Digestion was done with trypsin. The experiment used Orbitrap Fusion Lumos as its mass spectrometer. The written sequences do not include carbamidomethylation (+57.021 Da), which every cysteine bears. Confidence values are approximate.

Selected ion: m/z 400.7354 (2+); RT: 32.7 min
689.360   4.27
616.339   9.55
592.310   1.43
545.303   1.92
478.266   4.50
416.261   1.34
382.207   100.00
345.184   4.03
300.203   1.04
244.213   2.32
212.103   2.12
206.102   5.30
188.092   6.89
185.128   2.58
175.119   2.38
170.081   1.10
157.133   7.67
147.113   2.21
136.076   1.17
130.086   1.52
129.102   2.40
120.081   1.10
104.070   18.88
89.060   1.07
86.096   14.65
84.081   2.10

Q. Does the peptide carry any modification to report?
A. The answer is no.

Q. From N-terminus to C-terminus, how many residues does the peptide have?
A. A total of 7 residues.

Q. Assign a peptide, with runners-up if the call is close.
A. ALAEQIR
Estimated confidence: 0.99

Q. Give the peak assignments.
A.
175.119	y1
416.261	y3
545.303	y4
616.339	y5
185.128	b2
157.133	a2
86.096	L/I immonium

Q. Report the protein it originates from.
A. Uncharacterized protein (EHI_186900, C4LVQ7), residues 93 to 99; number of other genes with the same peptide: 1.

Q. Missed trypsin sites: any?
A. None.

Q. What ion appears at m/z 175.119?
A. For m/z 175.119, the assignment is y1: the last residue (R), charge 1+.

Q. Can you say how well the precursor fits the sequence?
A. The calculated m/z is 400.7349, so the error is +1.3 ppm.